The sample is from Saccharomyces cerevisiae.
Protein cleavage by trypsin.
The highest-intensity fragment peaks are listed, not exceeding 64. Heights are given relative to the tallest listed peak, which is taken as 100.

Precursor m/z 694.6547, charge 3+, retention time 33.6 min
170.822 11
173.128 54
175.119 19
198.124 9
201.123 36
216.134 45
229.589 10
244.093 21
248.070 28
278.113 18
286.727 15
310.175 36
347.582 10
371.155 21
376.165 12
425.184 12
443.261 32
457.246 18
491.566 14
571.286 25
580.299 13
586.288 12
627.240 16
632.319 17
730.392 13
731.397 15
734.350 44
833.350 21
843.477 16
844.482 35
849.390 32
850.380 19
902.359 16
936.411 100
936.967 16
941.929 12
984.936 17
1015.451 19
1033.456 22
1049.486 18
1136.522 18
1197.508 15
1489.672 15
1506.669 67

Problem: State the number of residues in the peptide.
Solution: Number of residues: 18.

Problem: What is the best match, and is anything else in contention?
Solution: ISC[Carbamidomethyl]SKPTGDSLSDYNFYK
Estimated confidence: 0.99
Competing matches: n/a

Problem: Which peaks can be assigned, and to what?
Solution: 173.128: a2+, 198.124: int SK-H2O, 201.123: b2+, 216.134: int SK, 248.070: int SC[Carbamidomethyl], 278.113: int YN, 310.175: y2+, 371.155: int PTGD, 376.165: int C[Carbamidomethyl]SK, 425.184: y6++, 457.246: y3+, 571.286: y4+, 734.350: y5+, 849.390: y6+, 936.411: y7+, 984.936: y17++, 1015.451: b10-H2O+, 1033.456: b10+, 1049.486: y8+, 1136.522: y9+, 1506.669: y13+

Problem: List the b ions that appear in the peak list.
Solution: b2 and b10.

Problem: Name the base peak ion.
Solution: The peak at m/z 936.411 is y7+: the last 7 residues (SDYNFYK), charge 1+.

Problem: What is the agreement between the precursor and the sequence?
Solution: Error in ppm: +0.5 (calculated m/z 694.6543).

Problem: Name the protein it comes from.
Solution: U3 small nucleolar RNA-associated protein 22 (UTP22, P53254), residues 270 to 287.